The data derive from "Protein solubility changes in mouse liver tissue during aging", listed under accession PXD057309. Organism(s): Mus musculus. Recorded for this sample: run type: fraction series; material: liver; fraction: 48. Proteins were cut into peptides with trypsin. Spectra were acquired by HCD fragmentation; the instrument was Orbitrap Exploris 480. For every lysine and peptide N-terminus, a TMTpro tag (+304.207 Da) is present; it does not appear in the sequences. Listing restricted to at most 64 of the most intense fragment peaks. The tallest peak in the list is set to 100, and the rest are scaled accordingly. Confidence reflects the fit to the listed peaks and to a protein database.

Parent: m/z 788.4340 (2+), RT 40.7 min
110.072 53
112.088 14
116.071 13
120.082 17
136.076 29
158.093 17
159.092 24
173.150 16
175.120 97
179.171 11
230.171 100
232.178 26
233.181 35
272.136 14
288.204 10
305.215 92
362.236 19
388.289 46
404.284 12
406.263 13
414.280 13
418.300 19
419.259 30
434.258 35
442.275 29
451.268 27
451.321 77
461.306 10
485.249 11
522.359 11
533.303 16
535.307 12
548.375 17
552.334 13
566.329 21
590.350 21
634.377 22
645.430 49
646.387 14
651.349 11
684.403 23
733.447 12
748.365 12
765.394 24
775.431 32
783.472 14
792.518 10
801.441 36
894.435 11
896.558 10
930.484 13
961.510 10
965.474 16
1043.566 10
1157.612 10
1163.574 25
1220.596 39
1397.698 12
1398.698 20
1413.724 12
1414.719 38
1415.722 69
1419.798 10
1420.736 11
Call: NNIEWLNVNR
Confidence in the match: confident, 99%
Share of listed intensity explained: 28%; Bond coverage: 6 of 9; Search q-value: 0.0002; Protein: Glutamyl aminopeptidase (Enpep, P16406); Precursor neutral mass: 1574.853 Da; Residues whose order the peaks leave open: L6-N9
Matched peaks:
  112.088 Imm-R-NH3
  158.093 y1-NH3+
  159.092 Imm-W
  175.120 y1+
  272.136 y2-NH3+
  305.215 whole tag
  419.259 b1+
  485.249 y4-NH3+
  533.303 b2+
  646.387 b3+
  775.431 b4+
  801.441 y6+
  930.484 y7+
  961.510 b5+
  1043.566 y8+
  1157.612 y9+
Probable second peptide in the scan: HIEVLIDK [z=2] - y1+ 451.321, b3+ 684.403, b4+ 783.472, y4+ 792.518, b5+ 896.558